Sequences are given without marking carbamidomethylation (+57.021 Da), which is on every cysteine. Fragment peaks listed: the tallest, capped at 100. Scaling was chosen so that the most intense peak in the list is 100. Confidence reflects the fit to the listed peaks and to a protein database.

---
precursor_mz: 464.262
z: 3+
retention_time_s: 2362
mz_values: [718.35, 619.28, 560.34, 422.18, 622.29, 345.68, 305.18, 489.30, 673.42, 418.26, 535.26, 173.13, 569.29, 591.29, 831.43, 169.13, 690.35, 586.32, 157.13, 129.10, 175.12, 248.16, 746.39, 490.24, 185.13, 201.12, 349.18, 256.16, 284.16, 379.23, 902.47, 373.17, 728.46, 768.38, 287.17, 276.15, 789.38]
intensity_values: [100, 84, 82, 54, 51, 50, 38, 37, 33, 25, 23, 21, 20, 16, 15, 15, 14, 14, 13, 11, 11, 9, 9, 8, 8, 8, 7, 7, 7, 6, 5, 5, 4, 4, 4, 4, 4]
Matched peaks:
248.16  y2
305.18  y3
418.26  y4
489.30  y5
560.34  y6
673.42  y7
490.24  b4
619.28  b5
718.35  b6
831.43  b7
902.47  b8
129.10  y1-H2O
287.17  y3-H2O
201.12  y4-NH3^2
591.29  a5
690.35  a6
157.13  int(IA-CO)
185.13  int(IA)
256.16  int(IAA)
Assignment: AFRDEVIAAIGTK (secure, 99%)
Theoretical neutral mass: 1389.7616 Da
Matched intensity: 63%
Bond coverage: 8 of 12
Protein match: Putative thiosulfate sulfurtransferase (MSMEG_5789, A0R4C9)

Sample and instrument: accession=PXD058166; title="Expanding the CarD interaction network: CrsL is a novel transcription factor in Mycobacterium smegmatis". In terms of species, the sample is from Mycolicibacterium smegmatis. Digestion of the proteins employed trypsin. The measurements used Orbitrap Fusion Lumos as the mass spectrometer and HCD for fragmentation.